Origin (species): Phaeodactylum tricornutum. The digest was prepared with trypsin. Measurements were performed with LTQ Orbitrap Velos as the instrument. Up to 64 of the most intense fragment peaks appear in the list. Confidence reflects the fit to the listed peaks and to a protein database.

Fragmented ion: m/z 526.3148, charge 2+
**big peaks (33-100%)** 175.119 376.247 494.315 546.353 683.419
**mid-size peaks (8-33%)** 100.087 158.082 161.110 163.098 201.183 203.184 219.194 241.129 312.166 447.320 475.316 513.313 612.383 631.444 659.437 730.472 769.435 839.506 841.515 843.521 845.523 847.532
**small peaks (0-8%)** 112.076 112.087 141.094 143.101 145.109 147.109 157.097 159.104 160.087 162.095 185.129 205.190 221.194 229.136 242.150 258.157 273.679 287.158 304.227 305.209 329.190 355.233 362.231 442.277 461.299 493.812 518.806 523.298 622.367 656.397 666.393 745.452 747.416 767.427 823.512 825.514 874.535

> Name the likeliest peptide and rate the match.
{"[iTRAQ8plex]-AVAIAM[Oxidation]R": "95%"}

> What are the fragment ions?
112.087: Imm-R-NH3; 175.119: y1; 258.157: y2-CH4SO; 305.209: tag ion; 329.190: y3-CH4SO; 355.233: internal VAIA; 376.247: b1; 442.277: y4-CH4SO; 447.320: a2; 475.316: b2; 494.315: p-CH4SO++; 513.313: y5-CH4SO; 546.353: b3; 612.383: y6-CH4SO; 631.444: a4; 659.437: b4; 730.472: b5